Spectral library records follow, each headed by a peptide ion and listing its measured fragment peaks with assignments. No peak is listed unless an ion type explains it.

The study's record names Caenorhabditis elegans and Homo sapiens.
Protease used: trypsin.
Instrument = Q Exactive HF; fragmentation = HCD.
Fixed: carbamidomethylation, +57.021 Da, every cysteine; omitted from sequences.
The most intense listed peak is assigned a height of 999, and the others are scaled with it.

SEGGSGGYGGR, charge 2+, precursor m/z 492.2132
87.056 23 int(GG-CO)
102.055 68 E immonium
115.050 30 int(GG)
117.066 28 int(GS-CO)
136.076 37 Y immonium
145.060 37 int(GS)
158.092 46 y1-NH3
175.119 75 y1
184.072 29 int(GGS-H2O)
189.087 999 a2
199.072 37 b2-H2O
202.082 38 int(GGS)
217.082 460 b2
232.139 34 y2
256.092 40 b3-H2O
272.135 42 y3-NH3
274.103 64 b3
289.162 110 y3
318.147 31 y7-H2O²⁺
346.658 41 y8-H2O²⁺
375.169 33 y9-H2O²⁺
435.198 30 y4-NH3
452.225 70 y4
509.248 132 y5
566.269 285 y6
653.303 143 y7
710.322 133 y8
749.338 53 y9-H2O
750.320 41 y9-NH3
767.344 785 y9
878.376 31 y10-H2O
Posterior probability: 99%

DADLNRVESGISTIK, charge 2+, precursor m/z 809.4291
129.103 531 y1-H2O
130.086 442 y1-NH3
147.113 999 y1
159.077 168 a2
173.128 130 int(IS-CO)
187.071 163 b2
187.144 107 int(TI-CO)
197.129 197 int(TI-H2O)
201.123 255 int(IS)
215.140 180 int(TI)
260.197 355 y2
302.097 210 b3
361.246 251 y3
448.276 188 y4
529.249 104 b10²⁺
620.306 103 b12-H2O²⁺
658.882 327 y12²⁺
705.418 118 y7
751.913 266 y14²⁺
800.416 160 parent-H2O²⁺
913.440 191 b8
1057.495 498 b10
1142.580 201 a11
1170.572 219 b11
1239.590 142 b12-H2O
1257.612 120 b12
1340.639 211 b13-H2O
1358.659 291 b13
1443.750 245 a14
1471.735 190 b14
Posterior probability: 99%

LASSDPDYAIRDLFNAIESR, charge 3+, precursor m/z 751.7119
157.134 289 a2
158.092 20 y1-NH3
159.076 31 int(AS)
175.119 59 y1
185.092 23 int(DP-CO)
185.129 238 b2
201.123 32 int(DL-CO)
213.087 49 int(DP)
229.119 30 int(DL)
243.134 16 int(IE)
245.124 26 y2-NH3
254.150 22 b3-H2O
262.151 185 y2
272.088 55 int(SSD-H2O)
272.159 31 b3
290.098 34 int(SSD)
328.113 16 int(DPD)
361.137 18 int(ASSD)
376.147 23 int(PDY)
391.193 19 y3
456.210 22 b5-H2O
474.223 14 b5
504.282 27 y4
575.313 25 y5
610.824 17 y10²⁺
667.370 21 y11²⁺
689.358 30 y6
702.887 45 y12²⁺
775.907 16 y13-NH3²⁺
784.415 358 y13²⁺
831.397 24 b15-NH3²⁺
833.416 19 y14-NH3²⁺
836.426 29 y7
841.929 40 y14²⁺
881.449 35 y15-H2O²⁺
881.947 52 y15-NH3²⁺
890.456 999 y15²⁺
947.972 50 y16²⁺
949.510 54 y8
991.485 79 y17²⁺
1025.998 23 y18-H2O²⁺
1035.000 290 y18²⁺
1064.537 40 y9
1070.517 132 y19²⁺
1203.607 26 y10-NH3
1316.685 20 y11-NH3
1387.725 17 y12-NH3
Posterior probability: 99%

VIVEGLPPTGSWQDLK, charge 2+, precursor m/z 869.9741
129.102 56 y1-H2O
130.086 47 y1-NH3
147.113 79 y1
185.165 245 a2
187.071 42 int(EG)
201.124 53 int(VE-CO)
213.160 340 b2
229.118 113 int(VE)
260.197 70 y2
286.140 252 int(VEG)
296.161 24 int(PPT)
300.155 105 int(EGL)
312.228 81 b3
342.203 34 int(IVE)
375.221 29 y3
399.224 323 int(IVEG)
440.218 30 int(PPTGS)
470.297 66 a5
498.293 137 b5
503.286 28 y4
516.262 23 y9²⁺
564.788 186 y10²⁺
583.380 32 a6
611.380 25 b6
626.298 30 int(PPTGSW)
689.359 37 y5
776.392 23 y6
833.419 50 y7
934.462 45 y8
1031.517 129 y9
1110.562 85 y10-H2O
1111.550 42 y10-NH3
1128.569 999 y10
1298.678 46 y12
1427.729 29 y13
Posterior probability: 99%

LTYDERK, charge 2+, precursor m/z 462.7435
74.061 59 T immonium
84.045 61 E-H2O immonium
84.081 199 K-NH3 immonium
86.097 999 L/I immonium
101.108 36 K immonium
102.055 71 E immonium
129.102 292 y1-H2O
130.087 123 y1-NH3
136.076 266 Y immonium
147.113 351 y1
187.144 404 a2
197.129 37 b2-H2O
215.139 169 b2
286.151 36 int(ER)
303.213 73 y2
355.676 102 y5²⁺
406.201 137 y6²⁺
414.248 29 y3-H2O
432.257 388 y3
547.284 203 y4
710.347 372 y5
811.395 214 y6
Posterior probability: 99%